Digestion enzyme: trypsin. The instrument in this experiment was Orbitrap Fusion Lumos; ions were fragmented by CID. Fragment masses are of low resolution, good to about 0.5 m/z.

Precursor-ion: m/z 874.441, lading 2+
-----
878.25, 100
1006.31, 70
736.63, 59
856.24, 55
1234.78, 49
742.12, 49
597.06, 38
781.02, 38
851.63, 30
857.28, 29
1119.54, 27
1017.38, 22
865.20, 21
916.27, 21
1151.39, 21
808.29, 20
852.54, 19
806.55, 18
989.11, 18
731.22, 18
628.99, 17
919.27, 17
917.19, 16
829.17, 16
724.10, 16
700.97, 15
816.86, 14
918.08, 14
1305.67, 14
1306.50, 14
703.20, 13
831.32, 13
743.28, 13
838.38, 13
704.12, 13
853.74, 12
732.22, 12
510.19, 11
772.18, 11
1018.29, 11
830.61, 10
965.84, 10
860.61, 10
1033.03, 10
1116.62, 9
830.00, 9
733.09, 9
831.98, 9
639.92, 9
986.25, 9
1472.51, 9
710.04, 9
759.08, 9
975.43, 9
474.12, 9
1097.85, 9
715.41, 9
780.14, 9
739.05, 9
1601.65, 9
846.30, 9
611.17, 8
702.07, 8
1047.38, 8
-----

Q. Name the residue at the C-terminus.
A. Lysine, written K.

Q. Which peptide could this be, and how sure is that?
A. VDDLADLQPALSEAYK
Conf.: very strong, 99%

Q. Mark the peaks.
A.
- 510.19: y4
- 597.06: y5
- 628.99: b6
- 710.04: y6 or y13 2+
- 724.10: b7-H2O
- 742.12: b7
- 743.28: b7 isotope
- 781.02: y7
- 865.20: precursor-H2O 2+
- 878.25: y8
- 1006.31: y9
- 1119.54: y10
- 1151.39: b11
- 1601.65: b15

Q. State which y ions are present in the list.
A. y4, y5, y7, y8, y9 and y10.